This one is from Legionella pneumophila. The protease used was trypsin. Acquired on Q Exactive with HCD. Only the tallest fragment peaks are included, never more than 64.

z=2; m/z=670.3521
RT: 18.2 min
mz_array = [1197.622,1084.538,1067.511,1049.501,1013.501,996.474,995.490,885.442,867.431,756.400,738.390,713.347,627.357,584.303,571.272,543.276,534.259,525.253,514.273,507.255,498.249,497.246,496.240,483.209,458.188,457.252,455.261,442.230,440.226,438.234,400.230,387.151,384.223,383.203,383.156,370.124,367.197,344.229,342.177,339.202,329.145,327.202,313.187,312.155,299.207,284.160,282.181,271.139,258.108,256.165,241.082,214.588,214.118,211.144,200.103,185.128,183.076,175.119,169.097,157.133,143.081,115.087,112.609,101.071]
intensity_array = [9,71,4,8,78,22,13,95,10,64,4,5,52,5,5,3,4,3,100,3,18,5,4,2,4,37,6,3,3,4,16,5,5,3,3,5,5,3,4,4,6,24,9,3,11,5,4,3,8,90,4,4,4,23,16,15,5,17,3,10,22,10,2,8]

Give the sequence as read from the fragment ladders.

The precursor has m/z 670.3521 and charge 2+, which gives a neutral mass of 1338.690 Da.

y ladder, read from the C-terminal end, beginning with water plus a proton (19.018):
y1 175.119: +156.101 = R
y3 400.230: +225.111 = a gap, perhaps P + Q
y4 457.252: +57.022 = G
y5 514.273: +57.021 = G
y6 627.357: +113.084 = L/I
y7 756.400: +129.043 = E
y8 885.442: +129.042 = E
y9 1013.501: +128.059 = Q
y10 1084.538: +71.037 = A
y11 1197.622: +113.084 = L/I
Remainder from the last y ion to MH+: 142.07 = a gap consistent with A + A

b ions: N-terminus first, starting mass one proton (1.007):
b2 143.081: +142.074 = a gap consistent with A + A
b3 256.165: +113.084 = L/I
b4 327.202: +71.037 = A
b5 455.261: +128.059 = Q
b6 584.303: +129.042 = E
b7 713.347: +129.044 = E

Combined: [142.074 Da]LAQEELGG[225.111 Da]R. These steps give only the mass of each gap. Read L as L or I.

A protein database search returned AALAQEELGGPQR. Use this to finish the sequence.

142.074 = AA (calculated 142.074)
225.111 = PQ (calculated 225.111)
Its calculated mass is 1338.689 Da, and the precursor gives 1338.690.

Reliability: 0.99
Assignments:
- immonium Q, 101.071
- a2, 115.087
- b2, 143.081
- internal AL-CO, 157.133
- y1, 175.119
- internal AL, 185.128
- internal AQ, 200.103
- b3, 256.165
- internal QE, 258.108
- a4, 299.207
- internal LAQ, 313.187
- b4, 327.202
- internal AQE, 329.145
- y3-NH3, 383.203
- internal ALAQ, 384.223
- internal QEE, 387.151
- y3, 400.230
- b5-NH3, 438.234
- y4-NH3, 440.226
- internal LAQE, 442.230
- b5, 455.261
- y4, 457.252
- internal AQEE, 458.188
- y5-NH3, 497.246
- y9-H2O²⁺, 498.249
- y9²⁺, 507.255
- y5, 514.273
- y10-NH3²⁺, 534.259
- b6, 584.303
- y6, 627.357
- b7, 713.347
- y7-H2O, 738.390
- y7, 756.400
- y8-H2O, 867.431
- y8, 885.442
- y9-H2O, 995.490
- y9-NH3, 996.474
- y9, 1013.501
- y10-NH3, 1067.511
- y10, 1084.538
- y11, 1197.622